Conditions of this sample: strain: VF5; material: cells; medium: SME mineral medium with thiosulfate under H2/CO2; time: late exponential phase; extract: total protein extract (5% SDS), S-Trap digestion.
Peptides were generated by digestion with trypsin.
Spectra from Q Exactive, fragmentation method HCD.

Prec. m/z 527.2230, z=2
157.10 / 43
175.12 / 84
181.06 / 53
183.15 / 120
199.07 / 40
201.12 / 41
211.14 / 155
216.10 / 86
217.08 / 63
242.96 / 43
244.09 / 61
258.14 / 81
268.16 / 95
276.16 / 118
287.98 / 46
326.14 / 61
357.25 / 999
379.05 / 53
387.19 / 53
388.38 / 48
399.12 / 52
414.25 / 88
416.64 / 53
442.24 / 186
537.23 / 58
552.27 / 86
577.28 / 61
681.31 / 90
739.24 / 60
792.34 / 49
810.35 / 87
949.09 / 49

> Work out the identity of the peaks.
216.10 a2, 244.09 b2, 258.14 y2-H2O, 276.16 y2, 387.19 y3-H2O, 552.27 y4, 681.31 y5, 792.34 y6-H2O, 810.35 y6

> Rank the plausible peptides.
* NEEEFEEK - 0.99

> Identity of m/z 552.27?
m/z 552.27: y4, the last 4 residues (FEEK), charge 1+.

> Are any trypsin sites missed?
Count: 0.